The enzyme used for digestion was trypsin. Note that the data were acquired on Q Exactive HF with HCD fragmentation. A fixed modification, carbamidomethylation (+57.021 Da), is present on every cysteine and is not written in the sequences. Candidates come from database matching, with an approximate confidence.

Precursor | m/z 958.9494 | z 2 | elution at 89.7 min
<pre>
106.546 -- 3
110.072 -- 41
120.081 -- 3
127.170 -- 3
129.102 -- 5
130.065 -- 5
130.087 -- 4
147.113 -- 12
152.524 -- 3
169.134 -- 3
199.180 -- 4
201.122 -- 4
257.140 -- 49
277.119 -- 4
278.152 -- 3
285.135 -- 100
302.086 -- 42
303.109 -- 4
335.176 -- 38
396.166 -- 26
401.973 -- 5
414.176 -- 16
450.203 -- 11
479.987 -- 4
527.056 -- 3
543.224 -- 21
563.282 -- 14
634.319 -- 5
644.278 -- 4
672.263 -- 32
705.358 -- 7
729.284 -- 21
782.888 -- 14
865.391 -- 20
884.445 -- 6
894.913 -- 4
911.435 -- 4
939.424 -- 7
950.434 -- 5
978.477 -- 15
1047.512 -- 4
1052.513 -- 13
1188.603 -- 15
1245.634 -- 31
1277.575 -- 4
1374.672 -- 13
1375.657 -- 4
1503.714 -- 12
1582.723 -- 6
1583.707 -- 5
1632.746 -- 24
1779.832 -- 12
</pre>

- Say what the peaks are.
  147.113: y1; 278.152: y2; 335.176: y3; 450.203: y4; 563.282: y5; 634.319: y6; 705.358: y7; 865.391: y8; 978.477: y9; 1188.603: y11; 1245.634: y12; 1374.672: y13; 1503.714: y14; 1632.746: y15; 1779.832: y16; 285.135: b2; 414.176: b3; 543.224: b4; 672.263: b5; 729.284: b6; 939.424: b8; 1052.513: b9; 1582.723: b14; 129.102: y1-H2O; 130.087: y1-NH3; 396.166: b3-H2O; 257.140: a2; 950.434: p-NH3^2; 277.119: internal FE; 303.109: internal CAA; 110.072: imm. H; 120.081: imm. F

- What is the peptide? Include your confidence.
  HFEEEGPILCAALDGMK - 0.99

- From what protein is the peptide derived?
  Uncharacterized protein AT4g09520 (At4g09520, Q9M0P1), residues 129 to 145 (shared; other genes: 4).

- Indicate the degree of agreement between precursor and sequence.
  m/z (calc) = 958.9477; error = +1.8 ppm.

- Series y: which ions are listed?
  y1, y2, y3, y4, y5, y6, y7, y8, y9, y11, y12, y13, y14, y15 and y16.

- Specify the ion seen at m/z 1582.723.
  Peak m/z 1582.723 -> b14: the first 14 residues (HFEEEGPILCAALD), charge 1+.